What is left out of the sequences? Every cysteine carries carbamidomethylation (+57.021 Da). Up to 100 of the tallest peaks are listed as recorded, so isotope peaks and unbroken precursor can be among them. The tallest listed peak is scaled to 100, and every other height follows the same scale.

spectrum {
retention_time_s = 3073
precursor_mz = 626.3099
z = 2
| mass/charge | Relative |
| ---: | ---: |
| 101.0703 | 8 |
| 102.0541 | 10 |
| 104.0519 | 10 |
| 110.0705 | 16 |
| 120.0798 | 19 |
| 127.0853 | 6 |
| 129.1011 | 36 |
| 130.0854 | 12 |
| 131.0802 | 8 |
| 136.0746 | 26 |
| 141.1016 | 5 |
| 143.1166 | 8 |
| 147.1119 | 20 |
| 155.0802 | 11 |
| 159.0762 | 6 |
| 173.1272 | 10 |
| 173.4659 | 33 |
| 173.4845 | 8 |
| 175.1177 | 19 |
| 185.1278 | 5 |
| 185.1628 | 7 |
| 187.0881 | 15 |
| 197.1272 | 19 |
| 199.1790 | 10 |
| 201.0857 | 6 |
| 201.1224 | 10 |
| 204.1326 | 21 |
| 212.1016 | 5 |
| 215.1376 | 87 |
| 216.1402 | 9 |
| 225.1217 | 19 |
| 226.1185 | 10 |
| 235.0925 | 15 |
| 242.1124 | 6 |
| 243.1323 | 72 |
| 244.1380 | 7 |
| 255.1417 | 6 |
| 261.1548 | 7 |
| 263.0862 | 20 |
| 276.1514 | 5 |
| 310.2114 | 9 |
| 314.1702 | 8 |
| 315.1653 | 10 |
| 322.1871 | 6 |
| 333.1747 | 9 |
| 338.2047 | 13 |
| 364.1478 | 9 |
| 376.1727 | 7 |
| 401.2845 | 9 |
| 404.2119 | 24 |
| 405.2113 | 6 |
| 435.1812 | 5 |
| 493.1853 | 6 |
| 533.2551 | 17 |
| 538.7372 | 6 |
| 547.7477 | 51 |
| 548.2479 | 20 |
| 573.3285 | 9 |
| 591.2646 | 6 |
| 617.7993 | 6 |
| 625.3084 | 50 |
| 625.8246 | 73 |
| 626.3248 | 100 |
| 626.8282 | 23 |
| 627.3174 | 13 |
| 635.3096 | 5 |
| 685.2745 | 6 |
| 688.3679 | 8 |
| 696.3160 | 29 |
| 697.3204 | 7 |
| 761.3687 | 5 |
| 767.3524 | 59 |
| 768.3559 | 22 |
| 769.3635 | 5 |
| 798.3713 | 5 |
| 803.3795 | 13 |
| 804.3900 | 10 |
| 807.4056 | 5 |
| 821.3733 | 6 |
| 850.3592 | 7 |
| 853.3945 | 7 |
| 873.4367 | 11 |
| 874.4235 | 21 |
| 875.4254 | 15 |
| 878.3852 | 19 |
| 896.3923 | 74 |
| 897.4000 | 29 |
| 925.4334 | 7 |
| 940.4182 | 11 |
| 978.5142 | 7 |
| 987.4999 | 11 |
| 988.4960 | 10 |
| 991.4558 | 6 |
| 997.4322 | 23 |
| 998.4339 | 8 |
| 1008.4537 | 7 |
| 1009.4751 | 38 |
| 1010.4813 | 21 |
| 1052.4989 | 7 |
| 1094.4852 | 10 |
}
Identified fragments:
102.05	a1+
129.10	y1-H2O+
130.09	y1-NH3+
136.07	Imm-Y
147.11	y1+
201.09	internal-EA
204.13	y2+
215.14	a2+
216.14	a2+ isotope
225.12	b2-H2O+
243.13	b2+
244.14	b2+ isotope
314.17	internal-IEA
315.17	y3-H2O+
333.17	y3+
338.20	b3-H2O+
364.15	internal-EAY
404.21	y4+
405.21	y4+ isotope
435.18	internal-AYEA
533.26	y5+
696.32	y6+
697.32	y6+ isotope
767.35	y7+
768.36	y7+ isotope
769.36	y7+ 2nd isotope
878.39	y8-H2O+
896.39	y8+
897.40	y8+ isotope
1009.48	y9+
1010.48	y9+ isotope
Top candidate: ELIEAYEAEGK
Confidence: very high
Elemental formula: C55H86N12O21 | Calculated monoisotopic mass: 1250.6030 Da | Matched intensity: 44% | Bonds covered: 9 of 10 | Species: Labeo rohita | Observed mass: 1250.605 Da | Residues the ladder does not order: E1-L2

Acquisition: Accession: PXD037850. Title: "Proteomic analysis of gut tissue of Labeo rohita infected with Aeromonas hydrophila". Sample origin: Labeo rohita. Proteolysis was carried out with trypsin. Peptides were fragmented with HCD and the spectra were recorded on Orbitrap Fusion.